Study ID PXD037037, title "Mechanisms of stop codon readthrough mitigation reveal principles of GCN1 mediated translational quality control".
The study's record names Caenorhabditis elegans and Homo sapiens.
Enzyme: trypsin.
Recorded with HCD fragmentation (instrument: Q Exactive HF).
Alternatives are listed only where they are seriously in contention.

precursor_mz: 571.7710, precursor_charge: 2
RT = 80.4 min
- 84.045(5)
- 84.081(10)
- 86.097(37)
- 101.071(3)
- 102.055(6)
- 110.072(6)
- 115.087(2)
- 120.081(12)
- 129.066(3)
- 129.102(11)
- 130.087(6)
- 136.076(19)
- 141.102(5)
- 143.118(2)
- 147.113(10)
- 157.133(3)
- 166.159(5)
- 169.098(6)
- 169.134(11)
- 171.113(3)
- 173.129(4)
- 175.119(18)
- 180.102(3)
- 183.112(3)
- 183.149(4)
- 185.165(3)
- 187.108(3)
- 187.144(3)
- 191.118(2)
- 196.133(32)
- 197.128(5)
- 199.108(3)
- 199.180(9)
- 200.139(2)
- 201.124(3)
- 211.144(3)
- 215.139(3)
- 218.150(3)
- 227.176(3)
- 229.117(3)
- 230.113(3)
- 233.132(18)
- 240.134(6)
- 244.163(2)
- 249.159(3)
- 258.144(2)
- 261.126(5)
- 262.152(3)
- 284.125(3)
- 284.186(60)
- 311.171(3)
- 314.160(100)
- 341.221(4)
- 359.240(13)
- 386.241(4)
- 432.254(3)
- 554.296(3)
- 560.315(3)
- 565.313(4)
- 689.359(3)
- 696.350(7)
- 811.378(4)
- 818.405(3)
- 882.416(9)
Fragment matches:
175.119 → y1+ +R
565.313 → y5+
696.350 → y6+ +M
811.378 → y7+ +D
882.416 → y8+ +A
261.126 → b2+ +M(ox)I
197.128 → b2-CH4SO+
233.132 → a2+
86.097 → imm(L/I)
136.076 → imm(Y)
Best candidate: M(ox)IADMGAYVR
Chance of being right: 0.99
Mods: oxidation on M1
Observed mass: 1141.527 Da
Order taken from the database: M1-I2, G6-V9